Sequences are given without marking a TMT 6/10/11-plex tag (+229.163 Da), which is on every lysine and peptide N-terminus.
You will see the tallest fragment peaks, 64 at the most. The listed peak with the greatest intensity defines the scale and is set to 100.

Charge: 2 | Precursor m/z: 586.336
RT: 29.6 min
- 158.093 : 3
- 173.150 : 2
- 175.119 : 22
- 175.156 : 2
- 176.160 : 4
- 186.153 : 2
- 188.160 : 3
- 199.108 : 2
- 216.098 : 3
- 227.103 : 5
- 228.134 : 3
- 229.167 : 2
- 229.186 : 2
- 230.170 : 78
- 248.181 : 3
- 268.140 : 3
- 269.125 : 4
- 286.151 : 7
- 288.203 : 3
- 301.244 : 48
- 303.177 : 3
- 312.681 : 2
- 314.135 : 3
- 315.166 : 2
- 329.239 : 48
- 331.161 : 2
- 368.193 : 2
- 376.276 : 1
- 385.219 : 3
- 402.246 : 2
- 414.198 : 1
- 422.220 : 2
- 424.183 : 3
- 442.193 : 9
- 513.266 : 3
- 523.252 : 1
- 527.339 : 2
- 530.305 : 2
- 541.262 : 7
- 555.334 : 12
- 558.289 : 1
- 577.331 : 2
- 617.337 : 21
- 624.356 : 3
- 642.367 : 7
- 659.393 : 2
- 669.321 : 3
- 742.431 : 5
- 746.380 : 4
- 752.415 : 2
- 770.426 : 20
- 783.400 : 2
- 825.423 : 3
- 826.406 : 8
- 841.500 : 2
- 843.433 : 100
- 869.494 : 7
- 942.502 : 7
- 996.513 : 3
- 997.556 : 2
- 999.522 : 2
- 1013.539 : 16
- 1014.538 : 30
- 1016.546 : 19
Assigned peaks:
- 175.119: y1
- 303.177: y2
- 402.246: y3
- 530.305: y4
- 617.337: y5
- 746.380: y6
- 843.433: y7
- 422.220: y7^2
- 329.239: b1
- 555.334: b3
- 642.367: b4
- 770.426: b5
- 869.494: b6
- 997.556: b7
- 158.093: y1-17
- 286.151: y2-17
- 385.219: y3-17
- 825.423: y7-18
- 826.406: y7-17
- 624.356: b4-18
- 752.415: b5-18
- 301.244: a1
- 527.339: a3
- 742.431: a5
- 841.500: a6
- 577.331: p-18^2
- 199.108: internal PE-28
- 216.098: internal SQ
- 227.103: internal PE
- 228.134: internal QV
- 314.135: internal PES
- 315.166: internal SQV
- 442.193: internal PESQ
- 541.262: internal PESQV
- 669.321: internal PESQVQ
- 230.170: tag ion
Interpretation: VPESQVQR
ID confidence: 0.99
Modified residues: only the fixed ones | Formula: C47[13C]4H87N14[15N]O16 | Explained intensity: 78% | Cleavages seen: 7 of 7 | Protein: tRNA (guanine(37)-N(1))-methyltransferase (CG32281, Q8IRE4) | Residues: 57-64 | Organism: Drosophila melanogaster | Precursor neutral mass: 1170.657 Da | Residues whose order the peaks leave open: none

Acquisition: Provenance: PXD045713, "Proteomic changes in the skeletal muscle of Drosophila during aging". Organism(s): Drosophila melanogaster. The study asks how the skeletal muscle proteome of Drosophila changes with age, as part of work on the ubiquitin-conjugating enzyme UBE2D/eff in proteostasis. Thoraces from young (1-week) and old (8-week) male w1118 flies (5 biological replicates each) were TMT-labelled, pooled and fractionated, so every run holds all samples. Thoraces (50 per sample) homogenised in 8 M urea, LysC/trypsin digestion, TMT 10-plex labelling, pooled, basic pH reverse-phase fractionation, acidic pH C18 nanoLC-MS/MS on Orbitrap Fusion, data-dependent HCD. Recorded for this sample: run type: fraction series; strain: w1118; material: thorax (skeletal muscle), male; mixed conditions: age 1 week and 8 weeks; fraction: 8. The digesting enzyme was trypsin. The peptide ions were fragmented by HCD; the mass spectrometer was Orbitrap Fusion.